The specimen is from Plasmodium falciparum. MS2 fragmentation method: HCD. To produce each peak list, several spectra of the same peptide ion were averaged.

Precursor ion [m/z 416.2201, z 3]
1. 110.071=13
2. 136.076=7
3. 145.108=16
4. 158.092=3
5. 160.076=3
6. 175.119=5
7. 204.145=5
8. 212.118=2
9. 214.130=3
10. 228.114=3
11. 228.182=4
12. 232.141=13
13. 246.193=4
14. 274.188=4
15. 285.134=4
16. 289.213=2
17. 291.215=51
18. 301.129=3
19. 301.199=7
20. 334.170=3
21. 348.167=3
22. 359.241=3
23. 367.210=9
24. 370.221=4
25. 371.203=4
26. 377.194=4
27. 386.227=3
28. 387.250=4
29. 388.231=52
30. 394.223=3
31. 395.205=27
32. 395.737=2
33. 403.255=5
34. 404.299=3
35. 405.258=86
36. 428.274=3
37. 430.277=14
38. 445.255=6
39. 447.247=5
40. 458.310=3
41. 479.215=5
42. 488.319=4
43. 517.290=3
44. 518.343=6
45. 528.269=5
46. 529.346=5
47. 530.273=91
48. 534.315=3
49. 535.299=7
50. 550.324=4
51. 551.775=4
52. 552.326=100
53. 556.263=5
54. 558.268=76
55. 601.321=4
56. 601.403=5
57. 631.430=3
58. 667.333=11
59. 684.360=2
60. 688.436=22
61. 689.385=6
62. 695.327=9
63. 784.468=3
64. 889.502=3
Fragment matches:
- y1, 291.215
- y2, 405.258
- y3, 552.326
- y4, 689.385
- b1, 232.141
- b2, 395.205
- b3, 558.268
- b4, 695.327
- b4(2+), 348.167
- y1-17, 274.188
- y2-18, 387.250
- y2-17, 388.231
- y3-18, 534.315
- y3-17, 535.299
- b2-18, 377.194
- a1, 204.145
- a2, 367.210
- a3, 530.273
- a4, 667.333
- int HF, 285.134
- int YH, 301.129
- H immonium, 110.071
- Y immonium, 136.076
- cleaved tag, 145.108
Likeliest peptide: (+144.10)-SYYHFNK(+144.10) (99%)